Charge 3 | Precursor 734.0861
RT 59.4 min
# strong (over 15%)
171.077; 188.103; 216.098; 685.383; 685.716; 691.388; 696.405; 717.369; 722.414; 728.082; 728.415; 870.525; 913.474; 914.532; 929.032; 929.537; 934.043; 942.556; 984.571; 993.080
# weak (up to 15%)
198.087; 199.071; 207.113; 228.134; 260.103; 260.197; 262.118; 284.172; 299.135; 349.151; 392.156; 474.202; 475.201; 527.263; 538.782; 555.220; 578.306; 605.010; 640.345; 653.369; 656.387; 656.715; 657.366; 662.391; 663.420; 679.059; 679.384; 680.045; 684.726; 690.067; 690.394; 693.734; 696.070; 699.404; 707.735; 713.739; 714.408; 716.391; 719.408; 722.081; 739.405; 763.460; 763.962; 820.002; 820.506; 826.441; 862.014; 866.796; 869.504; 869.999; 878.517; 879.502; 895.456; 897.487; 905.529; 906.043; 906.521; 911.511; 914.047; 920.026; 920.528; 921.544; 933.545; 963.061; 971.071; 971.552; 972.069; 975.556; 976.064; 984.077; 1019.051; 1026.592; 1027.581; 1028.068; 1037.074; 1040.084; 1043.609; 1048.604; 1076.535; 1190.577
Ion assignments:
y10^2	663.420
y12^2 +AE	763.460
y13^2 +I	820.002
y14^2 +T	870.525
y15^2 +S	914.047
y16^2 +G	942.556
y17^2 +T	993.080
y17^3	662.391
y18^2 +T	1043.609
y18^3	696.070
b2 +NT	216.098
b16^2	906.521
b17^2 +I	963.061
b18^2 +E	1027.581
y14-NH3^2	862.014
y15-NH3^2	905.529
y16-H2O^2	933.545
y16-NH3^2	934.043
y17-H2O^2	984.077
y17-NH3^2	984.571
b2-H2O	198.087
b2-NH3	199.071
b3-H2O	299.135
b16-H2O^2	897.487
b18-NH3^2	1019.051
a2	188.103
p-H2O^3	728.082
p-NH3^3	728.415
y18^3 iso1	696.405
y12^2 iso1	763.962
y13^2 iso1	820.506
Likeliest peptide: NTTGSTIAEIRRLRIEIEK (99%)
PTMs: none; Calculated mass: 2199.2335 Da; Precursor mass error: +1.3 ppm; From protein: MYND-type zinc finger-containing chromatin reader ZMYND8 (ZMYND8, Q9ULU4); Position in protein: 951-969; Protein's organism: Homo sapiens; Measured neutral mass: 2199.236 Da

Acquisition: Sample: Homo sapiens. Recorded for this sample: strain: U2OS; treatment: hydroxyurea; time: 24 h; extract: His10-SUMO-2 conjugate purification (denaturing). Peptides were generated by digestion with trypsin. Ion dissociation was performed by HCD.